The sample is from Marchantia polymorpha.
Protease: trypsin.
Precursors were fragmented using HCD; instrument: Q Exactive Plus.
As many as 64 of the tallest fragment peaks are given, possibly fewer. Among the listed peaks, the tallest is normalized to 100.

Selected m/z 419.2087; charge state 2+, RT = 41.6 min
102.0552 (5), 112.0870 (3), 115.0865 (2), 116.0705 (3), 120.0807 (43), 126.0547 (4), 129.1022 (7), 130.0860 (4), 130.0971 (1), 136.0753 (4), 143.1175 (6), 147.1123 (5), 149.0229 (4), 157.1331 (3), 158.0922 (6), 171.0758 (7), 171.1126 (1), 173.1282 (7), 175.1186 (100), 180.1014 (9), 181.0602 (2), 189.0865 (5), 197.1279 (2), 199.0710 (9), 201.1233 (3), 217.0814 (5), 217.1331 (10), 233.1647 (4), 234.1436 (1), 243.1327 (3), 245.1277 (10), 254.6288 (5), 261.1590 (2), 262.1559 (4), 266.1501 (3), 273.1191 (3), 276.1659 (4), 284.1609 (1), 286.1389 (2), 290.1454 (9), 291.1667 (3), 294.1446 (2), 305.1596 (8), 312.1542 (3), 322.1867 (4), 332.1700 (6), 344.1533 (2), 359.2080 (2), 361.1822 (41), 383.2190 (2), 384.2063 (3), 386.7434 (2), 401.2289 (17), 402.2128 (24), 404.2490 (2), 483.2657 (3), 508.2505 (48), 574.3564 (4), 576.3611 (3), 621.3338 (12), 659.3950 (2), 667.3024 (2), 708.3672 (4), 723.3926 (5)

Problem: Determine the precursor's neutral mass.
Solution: M = (m/z − 1.00728) × 2 = 836.403 Da.

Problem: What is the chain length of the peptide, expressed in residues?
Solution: Residues: 7.

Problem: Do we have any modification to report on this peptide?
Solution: None to report.

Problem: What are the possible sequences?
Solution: ESLFADR
Confidence: high
Also possible: none

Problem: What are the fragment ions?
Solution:
- 175.1186: y1
- 290.1454: y2
- 361.1822: y3
- 508.2505: y4
- 254.6288: y4^2
- 621.3338: y5
- 708.3672: y6
- 217.0814: b2
- 158.0922: y1-NH3
- 273.1191: y2-NH3
- 344.1533: y3-NH3
- 199.0710: b2-H2O
- 312.1542: b3-H2O
- 102.0552: a1
- 189.0865: a2
- 173.1282: internal-SL-CO
- 201.1233: internal-SL
- 233.1647: internal-LF-CO
- 261.1590: internal-LF
- 112.0870: immonium R-NH3
- 120.0807: immonium F

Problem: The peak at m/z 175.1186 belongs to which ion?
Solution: The peak at m/z 175.1186 comes from y1, that is, the last residue (R), charge 1+.